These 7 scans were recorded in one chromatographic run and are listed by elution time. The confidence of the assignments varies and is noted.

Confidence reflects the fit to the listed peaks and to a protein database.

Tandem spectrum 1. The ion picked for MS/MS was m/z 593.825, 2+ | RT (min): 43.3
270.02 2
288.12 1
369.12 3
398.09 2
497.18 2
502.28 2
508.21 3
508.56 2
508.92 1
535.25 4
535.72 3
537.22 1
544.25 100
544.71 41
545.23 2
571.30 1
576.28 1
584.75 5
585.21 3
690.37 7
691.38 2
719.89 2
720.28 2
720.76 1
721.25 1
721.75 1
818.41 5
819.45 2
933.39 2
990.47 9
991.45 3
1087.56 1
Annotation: none made
Candidate: none found
Precursor neutral mass: 1185.635 Da

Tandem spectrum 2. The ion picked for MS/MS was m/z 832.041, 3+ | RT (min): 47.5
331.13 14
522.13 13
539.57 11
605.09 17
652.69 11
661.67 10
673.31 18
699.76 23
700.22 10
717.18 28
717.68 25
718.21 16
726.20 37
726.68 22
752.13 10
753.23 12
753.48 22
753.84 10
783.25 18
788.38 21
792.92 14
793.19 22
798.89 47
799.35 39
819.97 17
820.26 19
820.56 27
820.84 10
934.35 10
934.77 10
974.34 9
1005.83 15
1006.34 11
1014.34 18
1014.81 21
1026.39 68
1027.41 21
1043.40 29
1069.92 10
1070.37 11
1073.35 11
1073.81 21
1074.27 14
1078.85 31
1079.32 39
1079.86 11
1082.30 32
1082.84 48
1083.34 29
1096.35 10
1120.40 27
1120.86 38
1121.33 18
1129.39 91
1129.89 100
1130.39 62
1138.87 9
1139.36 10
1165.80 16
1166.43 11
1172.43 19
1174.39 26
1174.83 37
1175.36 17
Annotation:
b8: 1079.32
b11++: 726.68
b19++: 1174.83
Candidate: LRQHHDEYEDEIRM[+15.9949]M[+15.9949]STGSK
Confidence: fairly high, 90%
Other possibilities: -
Modified residues: oxidation on M14 and oxidation on M15; Explained intensity: 7%; Bonds covered: 3 of 19; Precursor neutral mass: 2493.101 Da

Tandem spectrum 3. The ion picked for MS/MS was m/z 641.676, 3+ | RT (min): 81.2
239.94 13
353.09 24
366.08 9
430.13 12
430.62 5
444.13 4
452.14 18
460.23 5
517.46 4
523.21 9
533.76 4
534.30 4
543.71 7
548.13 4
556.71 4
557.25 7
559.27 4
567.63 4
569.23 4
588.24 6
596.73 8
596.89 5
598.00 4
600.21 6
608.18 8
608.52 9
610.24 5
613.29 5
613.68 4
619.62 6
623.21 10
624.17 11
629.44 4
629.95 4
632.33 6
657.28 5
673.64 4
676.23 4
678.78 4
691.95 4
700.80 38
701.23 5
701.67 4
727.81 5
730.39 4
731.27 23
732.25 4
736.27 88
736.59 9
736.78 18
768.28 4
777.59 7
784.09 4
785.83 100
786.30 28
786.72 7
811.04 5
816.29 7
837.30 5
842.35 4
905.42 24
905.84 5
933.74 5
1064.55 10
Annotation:
y4: 523.21
y5: 610.24
y15++: 785.83
y16++: 842.35
b3: 239.94
b4: 353.09
b9++: 430.13
b14++: 657.28
b15++: 700.80
y8-H2O: 905.42
Candidate: APAIPLHSAAAELASNHPR
Confidence: fairly high, 90%
Other possibilities: -
Modified residues: none; Explained intensity: 34%; Bonds covered: 5 of 18; Precursor neutral mass: 1922.006 Da

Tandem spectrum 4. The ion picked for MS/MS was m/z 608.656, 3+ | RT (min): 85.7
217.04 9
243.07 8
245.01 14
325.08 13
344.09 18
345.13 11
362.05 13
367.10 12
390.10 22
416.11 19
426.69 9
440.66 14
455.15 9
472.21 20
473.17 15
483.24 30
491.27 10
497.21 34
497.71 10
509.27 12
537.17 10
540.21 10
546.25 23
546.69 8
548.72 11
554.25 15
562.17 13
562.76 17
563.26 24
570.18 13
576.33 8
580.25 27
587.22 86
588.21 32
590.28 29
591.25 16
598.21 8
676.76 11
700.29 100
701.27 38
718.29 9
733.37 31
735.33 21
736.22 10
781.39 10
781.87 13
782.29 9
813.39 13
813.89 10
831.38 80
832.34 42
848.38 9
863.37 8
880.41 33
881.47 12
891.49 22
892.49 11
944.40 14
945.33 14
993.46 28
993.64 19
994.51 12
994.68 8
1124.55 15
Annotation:
y7: 880.41
y8: 993.46
y8++: 497.21
y12++: 733.37
y14++: 848.38
b2: 245.01
b7: 831.38
b7++: 416.11
b8: 944.40
b9++: 554.25
b12++: 718.29
a2: 217.04
b7 isotope: 832.34
y7 isotope: 881.47
Candidate: EDDFRAPLYKTVEIK
Confidence: high, 99%
Other possibilities: -
Modified residues: none; Explained intensity: 28%; Bonds covered: 7 of 14; Precursor neutral mass: 1822.946 Da

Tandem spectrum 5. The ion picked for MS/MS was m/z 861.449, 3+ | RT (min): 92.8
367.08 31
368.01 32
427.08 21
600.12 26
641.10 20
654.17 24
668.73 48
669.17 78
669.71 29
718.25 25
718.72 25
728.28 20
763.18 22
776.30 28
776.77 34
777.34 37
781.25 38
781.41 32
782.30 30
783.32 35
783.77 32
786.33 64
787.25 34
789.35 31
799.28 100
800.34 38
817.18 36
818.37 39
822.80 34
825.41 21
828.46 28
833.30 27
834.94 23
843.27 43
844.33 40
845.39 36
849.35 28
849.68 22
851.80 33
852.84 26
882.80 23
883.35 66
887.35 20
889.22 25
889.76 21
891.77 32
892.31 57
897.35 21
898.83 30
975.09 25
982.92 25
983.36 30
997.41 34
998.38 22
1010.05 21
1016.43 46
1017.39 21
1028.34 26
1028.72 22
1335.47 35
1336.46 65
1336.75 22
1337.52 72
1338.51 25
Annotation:
y8: 799.28
y15: 1336.75
y15++: 669.17
b18++: 892.31
y8-H2O: 781.41
b16-H2O++: 786.33
b17-H2O++: 834.94
y8 isotope: 800.34
Candidate: EC[+57.0215]ALLLAC[+57.0215]AFPAAGSGPPRGLAGLGR
Confidence: low, 45%
Other possibilities: -
Precursor neutral mass: 2581.325 Da

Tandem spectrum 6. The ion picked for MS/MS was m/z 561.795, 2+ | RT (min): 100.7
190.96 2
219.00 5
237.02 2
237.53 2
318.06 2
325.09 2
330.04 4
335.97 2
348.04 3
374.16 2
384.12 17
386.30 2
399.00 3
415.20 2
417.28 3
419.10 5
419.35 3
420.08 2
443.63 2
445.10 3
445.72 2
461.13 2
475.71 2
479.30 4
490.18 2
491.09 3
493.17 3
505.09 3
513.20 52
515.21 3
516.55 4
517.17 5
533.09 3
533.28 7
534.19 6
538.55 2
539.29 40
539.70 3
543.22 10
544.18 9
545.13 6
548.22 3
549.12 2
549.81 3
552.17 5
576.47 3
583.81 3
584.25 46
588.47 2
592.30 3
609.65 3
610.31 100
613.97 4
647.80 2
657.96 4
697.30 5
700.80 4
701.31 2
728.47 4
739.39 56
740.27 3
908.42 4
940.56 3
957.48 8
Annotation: none made
Candidate: unknown
Precursor neutral mass: 1121.575 Da

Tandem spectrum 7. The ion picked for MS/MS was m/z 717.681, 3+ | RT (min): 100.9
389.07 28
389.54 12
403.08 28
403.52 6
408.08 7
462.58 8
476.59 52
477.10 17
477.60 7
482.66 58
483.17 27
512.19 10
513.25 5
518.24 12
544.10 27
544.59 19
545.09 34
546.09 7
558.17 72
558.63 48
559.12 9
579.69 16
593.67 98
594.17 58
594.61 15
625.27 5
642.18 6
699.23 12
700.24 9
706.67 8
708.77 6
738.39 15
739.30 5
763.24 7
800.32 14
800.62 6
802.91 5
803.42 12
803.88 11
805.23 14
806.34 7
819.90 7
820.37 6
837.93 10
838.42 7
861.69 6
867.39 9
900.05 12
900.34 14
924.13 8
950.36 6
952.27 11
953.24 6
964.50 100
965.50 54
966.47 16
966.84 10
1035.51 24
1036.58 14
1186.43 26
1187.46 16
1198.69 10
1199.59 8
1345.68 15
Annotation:
y8++: 403.08
y9: 964.50
y9++: 482.66
y10: 1035.51
y10++: 518.24
b9++: 558.63
b10++: 594.17
y15-H2O++: 802.91
b15-H2O++: 837.93
y14++ or b13++: 738.39
y9 isotope: 965.50
y10 isotope: 1036.58
Candidate: FPFHFVEVLAC[+57.0215]AGGC[+57.0215]LNGR
Confidence: low, 60%
Other possibilities: -
Precursor neutral mass: 2150.021 Da

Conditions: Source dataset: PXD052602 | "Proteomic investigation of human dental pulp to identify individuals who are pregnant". This sample is of Homo sapiens origin. Sample conditions: material: dental pulp. The sample was digested using trypsin. Instrument = LTQ Orbitrap Elite; fragmentation = CID. Fragments were measured at unit resolution, so match them within 0.5 m/z.